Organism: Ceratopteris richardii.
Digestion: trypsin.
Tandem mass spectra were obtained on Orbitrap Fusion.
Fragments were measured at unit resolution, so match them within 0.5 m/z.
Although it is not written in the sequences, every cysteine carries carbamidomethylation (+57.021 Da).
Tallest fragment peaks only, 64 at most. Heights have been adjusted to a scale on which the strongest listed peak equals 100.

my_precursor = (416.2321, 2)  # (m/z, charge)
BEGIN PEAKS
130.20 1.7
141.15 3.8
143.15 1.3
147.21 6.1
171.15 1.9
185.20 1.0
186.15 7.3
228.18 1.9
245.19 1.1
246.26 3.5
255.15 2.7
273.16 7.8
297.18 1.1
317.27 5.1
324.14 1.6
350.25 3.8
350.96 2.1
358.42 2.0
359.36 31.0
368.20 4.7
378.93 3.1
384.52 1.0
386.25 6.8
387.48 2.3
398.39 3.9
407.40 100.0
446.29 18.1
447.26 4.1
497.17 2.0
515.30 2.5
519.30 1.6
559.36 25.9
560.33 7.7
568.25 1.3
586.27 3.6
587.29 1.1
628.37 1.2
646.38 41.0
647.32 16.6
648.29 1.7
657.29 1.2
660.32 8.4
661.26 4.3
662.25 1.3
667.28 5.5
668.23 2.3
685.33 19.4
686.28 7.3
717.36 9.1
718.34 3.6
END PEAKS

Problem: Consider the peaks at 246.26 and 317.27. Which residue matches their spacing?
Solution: The spacing of 71.01 matches alanine (A), whose residue mass is 71.04.

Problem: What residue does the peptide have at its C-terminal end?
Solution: Lysine [K].

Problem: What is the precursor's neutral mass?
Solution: 830.450 Da, obtained as 2 × (m/z − 1.00728).

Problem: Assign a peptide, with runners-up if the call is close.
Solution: GGASLEAVK, almost certain

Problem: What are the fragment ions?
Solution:
mz,ion
147.21,y1+
246.26,y2+
317.27,y3+
446.29,y4+
559.36,y5+
646.38,y6+
717.36,y7+
359.36,y7++
186.15,b3+
273.16,b4+
386.25,b5+
515.30,b6+
586.27,b7+
685.33,b8+
255.15,b4-H2O+
368.20,b5-H2O+
497.17,b6-H2O+
667.28,b8-H2O+
407.40,prec-H2O++
447.26,y4+ isotope
560.33,y5+ isotope
587.29,b7+ isotope
647.32,y6+ isotope
668.23,b8-H2O+ isotope
686.28,b8+ isotope
718.34,y7+ isotope

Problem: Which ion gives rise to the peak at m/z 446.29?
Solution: m/z 446.29, ion y4+, the last 4 residues (EAVK), charge 1+.

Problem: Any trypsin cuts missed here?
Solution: None.

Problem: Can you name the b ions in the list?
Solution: b3, b4, b5, b6, b7 and b8.

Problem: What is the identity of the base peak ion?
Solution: m/z 407.40 represents prec-H2O++, namely the whole peptide after loss of water.